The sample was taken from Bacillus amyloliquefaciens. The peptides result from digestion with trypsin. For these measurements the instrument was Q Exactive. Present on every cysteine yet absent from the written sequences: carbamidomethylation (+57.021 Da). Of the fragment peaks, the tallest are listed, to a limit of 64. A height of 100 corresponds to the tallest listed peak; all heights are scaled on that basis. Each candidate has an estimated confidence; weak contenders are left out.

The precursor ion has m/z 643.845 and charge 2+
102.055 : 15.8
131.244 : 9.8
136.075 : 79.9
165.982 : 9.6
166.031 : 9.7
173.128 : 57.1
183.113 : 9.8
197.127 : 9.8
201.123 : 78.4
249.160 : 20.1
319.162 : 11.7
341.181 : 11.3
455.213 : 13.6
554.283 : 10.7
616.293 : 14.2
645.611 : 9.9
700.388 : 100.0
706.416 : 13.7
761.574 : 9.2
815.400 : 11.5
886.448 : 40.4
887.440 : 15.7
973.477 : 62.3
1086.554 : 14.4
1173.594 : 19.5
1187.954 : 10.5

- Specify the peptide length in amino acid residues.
  12 residues long.

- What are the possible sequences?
  ISLSADPVEEVK 99%

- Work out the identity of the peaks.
  700.388 = y6, 201.123 = b2, 973.477 = y9, 173.128 = a2, 886.448 = y8, 1173.594 = y11, 102.055 = E immonium, 1086.554 = y10, 455.213 = PVEE internal, 815.400 = y7, 554.283 = PVEEV internal, 197.127 = PV internal, 183.113 = b2-H2O

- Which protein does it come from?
  4-hydroxy-3-methylbut-2-en-1-yl diphosphate synthase (flavodoxin) (ispG, A0AAP7TAU4), residues 236 to 247.

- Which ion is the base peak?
  Peak at m/z 700.388, assigned y6: the last 6 residues (PVEEVK), charge 1+.

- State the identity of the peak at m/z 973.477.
  The peak at m/z 973.477 comes from y9, that is, the last 9 residues (SADPVEEVK), charge 1+.

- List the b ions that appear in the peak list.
  b2.